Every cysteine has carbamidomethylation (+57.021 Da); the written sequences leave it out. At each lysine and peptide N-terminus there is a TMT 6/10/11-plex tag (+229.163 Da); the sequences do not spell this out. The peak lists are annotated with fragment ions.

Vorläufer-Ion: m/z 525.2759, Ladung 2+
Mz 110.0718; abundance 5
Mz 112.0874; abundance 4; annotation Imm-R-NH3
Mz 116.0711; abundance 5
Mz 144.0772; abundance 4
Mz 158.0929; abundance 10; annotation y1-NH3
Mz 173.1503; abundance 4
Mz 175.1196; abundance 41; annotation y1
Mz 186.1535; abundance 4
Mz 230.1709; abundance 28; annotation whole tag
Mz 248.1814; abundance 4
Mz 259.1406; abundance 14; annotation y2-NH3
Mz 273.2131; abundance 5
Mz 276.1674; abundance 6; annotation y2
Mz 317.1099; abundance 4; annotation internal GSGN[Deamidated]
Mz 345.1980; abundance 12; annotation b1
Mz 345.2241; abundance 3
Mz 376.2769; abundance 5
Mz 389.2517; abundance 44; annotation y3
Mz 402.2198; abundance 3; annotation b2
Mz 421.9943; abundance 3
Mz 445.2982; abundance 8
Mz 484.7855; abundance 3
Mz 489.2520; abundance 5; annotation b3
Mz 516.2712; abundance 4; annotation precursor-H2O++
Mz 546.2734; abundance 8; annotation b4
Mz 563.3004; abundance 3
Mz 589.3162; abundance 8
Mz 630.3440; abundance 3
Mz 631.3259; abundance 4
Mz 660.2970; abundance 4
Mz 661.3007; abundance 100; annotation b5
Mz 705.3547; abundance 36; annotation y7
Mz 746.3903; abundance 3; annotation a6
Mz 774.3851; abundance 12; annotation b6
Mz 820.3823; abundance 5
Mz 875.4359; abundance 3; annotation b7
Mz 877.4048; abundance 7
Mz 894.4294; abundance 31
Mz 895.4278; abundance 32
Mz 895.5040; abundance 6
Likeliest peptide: DGSGN[Deamidated]ITR - 99%
PTMs: deamidation on N5; Chemical formula: C39[13C]4H73N12[15N]O17; Precursor mass error: +2.0 ppm; Share of listed intensity explained: 68%; Bonds covered: 7 of 7; From protein: Platelet-activating factor receptor (Ptafr, Q62035); Position in protein: 165-172; Species: Mus musculus; Neutral mass: 1048.537 Da; Order taken from the database: none

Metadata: The sample comes from Mus musculus. Experimental condition: strain: C57BL/6J; material: pancreatic islets.